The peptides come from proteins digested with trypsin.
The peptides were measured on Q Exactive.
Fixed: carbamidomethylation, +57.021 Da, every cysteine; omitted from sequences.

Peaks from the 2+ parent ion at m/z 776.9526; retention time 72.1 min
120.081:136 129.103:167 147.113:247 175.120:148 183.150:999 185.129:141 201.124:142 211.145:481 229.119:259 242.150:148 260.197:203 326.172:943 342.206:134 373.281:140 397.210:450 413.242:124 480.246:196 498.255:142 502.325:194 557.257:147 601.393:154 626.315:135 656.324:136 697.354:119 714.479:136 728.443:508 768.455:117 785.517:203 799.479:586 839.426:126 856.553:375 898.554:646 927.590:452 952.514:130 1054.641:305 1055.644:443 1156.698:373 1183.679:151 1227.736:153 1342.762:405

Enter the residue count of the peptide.
Length: 15 residues.

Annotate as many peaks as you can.
147.113 is y1 +K, 260.197 is y2 +L, 373.281 is y3 +L, 502.325 is y4 +E, 601.393 is y5 +V, 714.479 is y6 +L, 785.517 is y7 +A, 856.553 is y8 +A, 927.590 is y9 +A, 1055.644 is y10 +Q, 1156.698 is y11 +T, 1227.736 is y12 +A, 1342.762 is y13 +D, 211.145 is b2 +PL, 326.172 is b3 +D, 397.210 is b4 +A, 498.255 is b5 +T, 626.315 is b6 +Q, 697.354 is b7 +A, 839.426 is b9 +AA, 952.514 is b10 +L, 129.103 is y1-18, 480.246 is b5-18, 183.150 is a2, 185.129 is int AL, 201.124 is int LD-28, 229.119 is int LD, 342.206 is int LVE, 413.242 is int ALVE

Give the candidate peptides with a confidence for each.
PLDATQAAALVELLK
Probability: 0.99

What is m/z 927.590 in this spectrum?
Peak m/z 927.590 -> y9: the last 9 residues (AAALVELLK), charge 1+.

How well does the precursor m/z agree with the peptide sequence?
Error in ppm: +2.2 (calculated m/z 776.9509).